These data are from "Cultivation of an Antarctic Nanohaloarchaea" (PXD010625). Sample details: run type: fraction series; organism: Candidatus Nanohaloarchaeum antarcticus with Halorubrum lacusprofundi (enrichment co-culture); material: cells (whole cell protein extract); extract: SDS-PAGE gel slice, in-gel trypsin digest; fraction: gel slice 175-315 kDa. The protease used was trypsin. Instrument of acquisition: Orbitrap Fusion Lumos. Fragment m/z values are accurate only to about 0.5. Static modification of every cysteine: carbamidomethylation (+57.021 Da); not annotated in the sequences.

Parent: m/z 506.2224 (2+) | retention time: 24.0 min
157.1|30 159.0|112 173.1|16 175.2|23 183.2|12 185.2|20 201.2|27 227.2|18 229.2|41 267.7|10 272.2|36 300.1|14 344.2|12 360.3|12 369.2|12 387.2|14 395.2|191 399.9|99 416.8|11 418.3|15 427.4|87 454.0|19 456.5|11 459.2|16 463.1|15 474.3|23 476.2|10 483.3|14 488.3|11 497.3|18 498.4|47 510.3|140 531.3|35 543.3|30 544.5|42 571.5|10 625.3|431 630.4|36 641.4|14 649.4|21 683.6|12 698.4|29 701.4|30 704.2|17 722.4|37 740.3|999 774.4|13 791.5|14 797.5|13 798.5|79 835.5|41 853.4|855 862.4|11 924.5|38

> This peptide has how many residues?
It has 9 residues.

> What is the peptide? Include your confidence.
SALDDDGYR
Match probability: 99%
Runners-up: none

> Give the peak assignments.
y1 = 175.2, y3 = 395.2, y4 = 510.3, y5 = 625.3, y6 = 740.3, y7 = 853.4, y7++ = 427.4, y8 = 924.5, b2 = 159.0, b3 = 272.2, y1-H2O = 157.1, y6-H2O = 722.4, y7-H2O = 835.5, a5 = 474.3

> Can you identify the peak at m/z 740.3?
m/z 740.3 = y6; the last 6 residues (DDDGYR), charge 1+.